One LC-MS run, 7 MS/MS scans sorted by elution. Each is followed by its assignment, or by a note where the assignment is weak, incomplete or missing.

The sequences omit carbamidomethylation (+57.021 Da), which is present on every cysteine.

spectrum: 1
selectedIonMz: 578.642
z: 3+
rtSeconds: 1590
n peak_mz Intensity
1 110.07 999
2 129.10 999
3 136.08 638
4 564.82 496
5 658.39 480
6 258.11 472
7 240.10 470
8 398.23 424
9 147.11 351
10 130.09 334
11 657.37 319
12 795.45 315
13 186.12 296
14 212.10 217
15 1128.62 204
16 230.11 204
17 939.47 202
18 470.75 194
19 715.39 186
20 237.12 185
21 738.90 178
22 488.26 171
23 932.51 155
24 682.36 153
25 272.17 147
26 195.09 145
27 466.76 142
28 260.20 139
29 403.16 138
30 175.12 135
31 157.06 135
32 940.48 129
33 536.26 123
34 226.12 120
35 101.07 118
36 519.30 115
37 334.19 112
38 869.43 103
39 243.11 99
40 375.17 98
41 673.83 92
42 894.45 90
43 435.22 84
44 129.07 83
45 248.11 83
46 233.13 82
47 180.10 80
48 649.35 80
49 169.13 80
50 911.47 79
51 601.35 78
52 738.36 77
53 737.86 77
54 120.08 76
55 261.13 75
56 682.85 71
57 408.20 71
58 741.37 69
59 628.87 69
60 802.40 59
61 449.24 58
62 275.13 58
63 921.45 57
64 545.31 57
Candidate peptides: {"[Formyl]-GATYGKPVHHGVNQLK": "probable"}
Chemical formula: C77H120N24O22
Explained intensity: 74%
Fragment assignments: 147.11: y1, 260.20: y2, 658.39: y6, 795.45: y7, 398.23: y7++, 932.51: y8, 466.76: y8++, 1128.62: y10, 564.82: y10++, 628.87: y11++, 657.37: y12++, 738.90: y13++, 157.06: b2, 258.11: b3, 802.40: b8, 939.47: b9, 673.83: b13++, 737.86: b14++, 129.10: y1-H2O, 130.09: y1-NH3, 240.10: b3-H2O, 403.16: b4-H2O, 129.07: a2, 230.11: a3, 911.47: a9, 186.12: int GK, 195.09: int HG, 243.11: int NQ, 275.13: int HH, 334.19: int PVH, 408.20: int HGVN, 101.07: Q immonium, 110.07: H immonium, 136.08: Y immonium, 738.36: b14++ M+1

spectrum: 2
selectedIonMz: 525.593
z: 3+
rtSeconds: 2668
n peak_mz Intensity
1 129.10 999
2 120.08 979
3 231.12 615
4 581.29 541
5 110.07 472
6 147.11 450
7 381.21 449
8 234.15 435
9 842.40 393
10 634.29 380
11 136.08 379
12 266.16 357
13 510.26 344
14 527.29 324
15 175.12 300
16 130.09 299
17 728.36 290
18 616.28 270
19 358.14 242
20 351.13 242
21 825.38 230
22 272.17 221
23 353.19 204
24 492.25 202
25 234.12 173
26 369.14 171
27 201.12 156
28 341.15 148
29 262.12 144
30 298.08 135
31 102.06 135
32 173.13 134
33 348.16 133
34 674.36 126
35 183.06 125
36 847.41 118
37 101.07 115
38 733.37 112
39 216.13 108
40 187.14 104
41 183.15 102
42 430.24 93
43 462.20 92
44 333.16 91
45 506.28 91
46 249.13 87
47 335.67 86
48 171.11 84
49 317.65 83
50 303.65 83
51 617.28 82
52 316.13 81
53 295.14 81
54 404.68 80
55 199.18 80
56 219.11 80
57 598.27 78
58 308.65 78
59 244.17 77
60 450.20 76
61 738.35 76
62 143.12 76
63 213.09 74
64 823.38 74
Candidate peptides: {"KHPD[Dehydrated]SSVNFAEFSK": "likely", "KHPDSS[Dehydrated]VNFAEFSK": "unlikely", "KHPDS[Dehydrated]SVNFAEFSK": "unlikely"}
Same sequence; the site is what is uncertain.
Fragment assignments (best match): 147.11: y1, 234.15: y2, 381.21: y3, 510.26: y4, 581.29: y5, 728.36: y6, 842.40: y7, 266.16: b2, 634.29: b6, 317.65: b6++, 733.37: b7, 847.41: b8, 129.10: y1-H2O, 130.09: y1-NH3, 216.13: y2-H2O, 492.25: y4-H2O, 825.38: y7-NH3, 598.27: y11-NH3++, 249.13: b2-NH3, 616.28: b6-H2O, 308.65: b6-H2O++, 219.11: int FA, 234.12: int NF-CO, 262.12: int NF, 333.16: int NFA, 348.16: int FAE, 369.14: int PD[Dehydrated]SS, 462.20: int NFAE, 102.06: E immonium, 110.07: H immonium, 120.08: F immonium

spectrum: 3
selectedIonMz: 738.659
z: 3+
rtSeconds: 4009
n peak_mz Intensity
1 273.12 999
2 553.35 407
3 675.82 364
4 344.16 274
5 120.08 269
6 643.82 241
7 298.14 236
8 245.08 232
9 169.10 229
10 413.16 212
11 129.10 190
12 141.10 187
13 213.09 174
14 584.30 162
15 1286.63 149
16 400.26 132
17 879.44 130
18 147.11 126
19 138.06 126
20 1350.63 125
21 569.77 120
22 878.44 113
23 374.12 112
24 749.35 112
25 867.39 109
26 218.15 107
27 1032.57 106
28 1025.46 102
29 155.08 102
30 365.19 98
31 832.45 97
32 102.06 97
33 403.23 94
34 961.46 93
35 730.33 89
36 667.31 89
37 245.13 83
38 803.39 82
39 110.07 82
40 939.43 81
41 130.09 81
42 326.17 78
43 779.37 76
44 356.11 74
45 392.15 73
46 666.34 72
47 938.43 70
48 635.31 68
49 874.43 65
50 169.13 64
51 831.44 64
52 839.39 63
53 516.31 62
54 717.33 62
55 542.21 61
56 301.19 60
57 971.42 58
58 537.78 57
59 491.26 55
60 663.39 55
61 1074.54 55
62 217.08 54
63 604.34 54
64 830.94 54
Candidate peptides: {"[Formyl]-FPAEDEFPDLSAHNNHM[Oxidation]AK": "likely"}
Fragment assignments: 147.11: y1, 218.15: y2, 365.19: y3, 730.33: y6, 867.39: y7, 938.43: y8, 1025.46: y9, 569.77: y10++, 1350.63: y12, 675.82: y12++, 749.35: y13++, 971.42: y17++, 273.12: b2, 344.16: b3, 129.10: y1-H2O, 130.09: y1-NH3, 301.19: y3-CH4SO, 803.39: y7-CH4SO, 874.43: y8-CH4SO, 961.46: y9-CH4SO, 1074.54: y10-CH4SO, 537.78: y10-CH4SO++, 1286.63: y12-CH4SO, 643.82: y12-CH4SO++, 667.31: y12-NH3++, 939.43: y17-CH4SO++, 245.13: a2, 717.33: precursor-CH4SO+++, 298.14: int PAE, 326.17: int PDL, 356.11: int EDE-H2O, 374.12: int EDE, 392.15: int DEF, 413.16: int PAED, 542.21: int PAEDE, 102.06: E immonium, 110.07: H immonium, 120.08: F immonium

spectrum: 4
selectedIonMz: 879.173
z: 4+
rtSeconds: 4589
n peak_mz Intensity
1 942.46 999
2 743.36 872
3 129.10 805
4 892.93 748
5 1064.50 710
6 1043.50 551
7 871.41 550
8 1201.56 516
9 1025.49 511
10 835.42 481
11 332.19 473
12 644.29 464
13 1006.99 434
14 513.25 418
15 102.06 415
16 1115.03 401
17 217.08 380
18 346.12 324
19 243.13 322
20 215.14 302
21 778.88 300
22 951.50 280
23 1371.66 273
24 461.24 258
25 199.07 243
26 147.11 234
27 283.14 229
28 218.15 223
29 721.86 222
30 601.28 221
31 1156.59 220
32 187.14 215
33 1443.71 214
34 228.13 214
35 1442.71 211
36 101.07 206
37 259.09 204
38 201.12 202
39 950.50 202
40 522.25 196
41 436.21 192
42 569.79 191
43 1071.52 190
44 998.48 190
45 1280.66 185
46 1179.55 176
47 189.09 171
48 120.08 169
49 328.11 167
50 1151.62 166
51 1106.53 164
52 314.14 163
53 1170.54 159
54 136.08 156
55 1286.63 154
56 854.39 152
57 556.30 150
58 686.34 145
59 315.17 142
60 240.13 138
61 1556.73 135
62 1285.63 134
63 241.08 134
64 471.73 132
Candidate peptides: {"KEEQEVQATLESEEVDLNAGLHGNW[Dioxidation]TLENAK": "probable"}
Chemical formula: C148H233N41O58
Explained intensity: 90%
Fragment assignments: 147.11: y1, 218.15: y2, 332.19: y3, 461.24: y4, 1064.50: y9, 1201.56: y10, 601.28: y10++, 1371.66: y12, 686.34: y12++, 1442.71: y13, 721.86: y13++, 778.88: y14++, 835.42: y15++, 892.93: y16++, 1006.99: y18++, 1071.52: y19++, 1115.03: y20++, 1179.55: y21++, 644.29: b5, 743.36: b6, 871.41: b7, 436.21: b7++, 942.46: b8, 471.73: b8++, 1043.50: b9, 522.25: b9++, 1156.59: b10, 1285.63: b11, 129.10: y1-H2O, 201.12: y2-NH3, 315.17: y3-NH3, 998.48: y18-NH3++, 1170.54: y21-H2O++, 240.13: b2-H2O, 314.14: b5-NH3++, 854.39: b7-NH3, 1025.49: b9-H2O, 513.25: b9-H2O++, 569.79: b10-H2O++, 187.14: int TL-CO, 189.09: int ES-CO, 199.07: int ES-H2O, 215.14: int TL, 217.08: int ES, 228.13: int VQ, 241.08: int EE-H2O, 243.13: int LE, 259.09: int EE, 328.11: int ESE-H2O, 346.12: int ESE, 101.07: Q immonium, 102.06: E immonium, 1286.63: b11 M+1, 1443.71: y13 M+1

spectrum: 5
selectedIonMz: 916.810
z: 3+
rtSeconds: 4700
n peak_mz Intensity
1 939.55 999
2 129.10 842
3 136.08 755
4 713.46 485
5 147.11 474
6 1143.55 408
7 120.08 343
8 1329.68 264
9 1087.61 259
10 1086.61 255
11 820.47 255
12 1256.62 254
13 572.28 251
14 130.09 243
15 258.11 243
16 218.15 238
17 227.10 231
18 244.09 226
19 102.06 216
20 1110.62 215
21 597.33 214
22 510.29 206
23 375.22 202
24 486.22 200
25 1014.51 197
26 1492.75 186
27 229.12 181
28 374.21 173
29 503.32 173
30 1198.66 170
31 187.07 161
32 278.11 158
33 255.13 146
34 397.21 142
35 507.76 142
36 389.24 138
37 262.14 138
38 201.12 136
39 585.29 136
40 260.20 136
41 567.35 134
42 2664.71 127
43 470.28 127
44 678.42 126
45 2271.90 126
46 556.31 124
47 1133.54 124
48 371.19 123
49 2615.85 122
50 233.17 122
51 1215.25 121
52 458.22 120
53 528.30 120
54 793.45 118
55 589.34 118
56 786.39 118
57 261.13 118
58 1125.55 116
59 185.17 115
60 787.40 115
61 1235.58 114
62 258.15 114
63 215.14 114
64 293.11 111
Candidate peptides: {"N[Deamidated]ALKQETEVELYNEFPEPIKLDK": "probable"}
Chemical formula: C124H194N28O42
Explained intensity: 68%
Fragment assignments: 147.11: y1, 262.14: y2, 375.22: y3, 503.32: y4, 713.46: y6, 939.55: y8, 470.28: y8++, 1086.61: y9, 1329.68: y11, 1492.75: y12, 187.07: b2, 556.31: b5, 786.39: b7, 458.22: b8++, 1014.51: b9, 507.76: b9++, 1143.55: b10, 572.28: b10++, 1256.62: b11, 129.10: y1-H2O, 130.09: y1-NH3, 1125.55: b10-H2O, 201.12: int EV-CO, 227.10: int PE, 229.12: int EV, 244.09: int NE, 258.11: int QE, 278.11: int YN, 567.35: int PIKLD, 678.42: int PEPIKL, 102.06: E immonium, 120.08: F immonium, 136.08: Y immonium, 1087.61: y9 M+1

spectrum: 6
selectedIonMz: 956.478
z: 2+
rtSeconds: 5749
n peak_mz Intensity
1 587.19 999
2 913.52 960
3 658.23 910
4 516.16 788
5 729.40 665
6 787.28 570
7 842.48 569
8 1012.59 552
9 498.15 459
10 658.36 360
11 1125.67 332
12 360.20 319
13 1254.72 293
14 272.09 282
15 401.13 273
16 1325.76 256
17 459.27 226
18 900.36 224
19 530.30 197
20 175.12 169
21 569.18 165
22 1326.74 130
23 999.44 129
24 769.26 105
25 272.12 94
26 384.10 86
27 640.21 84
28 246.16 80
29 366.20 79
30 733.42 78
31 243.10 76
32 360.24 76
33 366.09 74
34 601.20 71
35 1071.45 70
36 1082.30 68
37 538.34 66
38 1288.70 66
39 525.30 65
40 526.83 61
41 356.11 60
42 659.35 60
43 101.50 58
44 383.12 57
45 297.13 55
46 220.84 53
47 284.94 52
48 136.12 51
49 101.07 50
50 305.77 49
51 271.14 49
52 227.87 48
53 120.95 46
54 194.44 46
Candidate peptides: {"[Formyl]-NEEDAAELVALAQAVNAR": "probable"}
Chemical formula: C79H130N24O31
Explained intensity: 85%
Fragment assignments: 175.12: y1, 246.16: y2, 360.20: y3, 459.27: y4, 530.30: y5, 658.36: y6, 729.40: y7, 842.48: y8, 913.52: y9, 1012.59: y10, 1125.67: y11, 1254.72: y12, 1325.76: y13, 272.09: b2, 401.13: b3, 516.16: b4, 587.19: b5, 658.23: b6, 787.28: b7, 900.36: b8, 383.12: b3-H2O, 384.10: b3-NH3, 498.15: b4-H2O, 569.18: b5-H2O, 640.21: b6-H2O, 769.26: b7-H2O, 271.14: int AQA, 101.07: Q immonium

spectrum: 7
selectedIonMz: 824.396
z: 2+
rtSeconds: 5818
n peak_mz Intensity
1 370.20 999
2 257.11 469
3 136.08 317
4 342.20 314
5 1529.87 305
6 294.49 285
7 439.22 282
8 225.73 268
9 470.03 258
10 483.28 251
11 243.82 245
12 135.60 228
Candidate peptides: {"[Formyl]-DLLIAYYDVDYEK": "possible"}
Fragment assignments: 439.22: y3, 257.11: b2, 370.20: b3, 483.28: b4, 342.20: a3, 136.08: Y immonium

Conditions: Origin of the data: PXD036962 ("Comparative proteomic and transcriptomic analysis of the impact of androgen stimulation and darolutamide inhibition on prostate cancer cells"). Material from Homo sapiens was analysed. Sample details: strain: VCaP; material: prostate cancer cell line. The peptides come from proteins digested with trypsin. Acquired on Q Exactive Plus with HCD.